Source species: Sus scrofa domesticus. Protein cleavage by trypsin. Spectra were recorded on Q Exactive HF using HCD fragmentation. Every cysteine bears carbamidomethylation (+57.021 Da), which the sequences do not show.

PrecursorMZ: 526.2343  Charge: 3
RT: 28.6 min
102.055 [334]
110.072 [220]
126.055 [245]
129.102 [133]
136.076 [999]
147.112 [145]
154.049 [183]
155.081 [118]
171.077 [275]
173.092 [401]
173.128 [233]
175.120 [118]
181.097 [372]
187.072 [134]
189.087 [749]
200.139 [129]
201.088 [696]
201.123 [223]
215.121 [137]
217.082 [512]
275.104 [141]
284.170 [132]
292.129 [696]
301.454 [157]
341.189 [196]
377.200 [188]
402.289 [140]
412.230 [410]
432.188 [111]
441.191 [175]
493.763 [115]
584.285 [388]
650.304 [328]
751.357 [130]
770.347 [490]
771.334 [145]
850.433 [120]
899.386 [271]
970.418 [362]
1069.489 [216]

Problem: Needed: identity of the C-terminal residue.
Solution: Lysine (K).

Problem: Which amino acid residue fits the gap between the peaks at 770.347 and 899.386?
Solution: The residue mass of glutamate (E) is 129.043, which matches the gap of 129.039.

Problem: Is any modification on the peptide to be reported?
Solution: No, none to report.

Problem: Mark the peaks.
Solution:
y(1): 147.112
y(2): 284.170
y(3): 341.189
y(4): 412.230
y(6): 584.285
y(8): 770.347
y(9): 899.386
y(10): 970.418
y(11): 1069.489
b(2): 217.082
y(1)-H2O: 129.102
y(9)-H2O(2+): 441.191
a(2): 189.087
internal-AE-CO: 173.092
internal-EG: 187.072
internal-AE: 201.088
internal-YQ: 292.129
E immonium: 102.055
H immonium: 110.072
Y immonium: 136.076

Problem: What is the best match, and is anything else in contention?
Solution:
* SEYQVAEGEGDAGHK [99%]

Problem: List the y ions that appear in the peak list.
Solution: y1, y2, y3, y4, y6, y8, y9, y10 and y11.

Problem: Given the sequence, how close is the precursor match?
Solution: The expected m/z is 526.2340, making the error +0.6 ppm.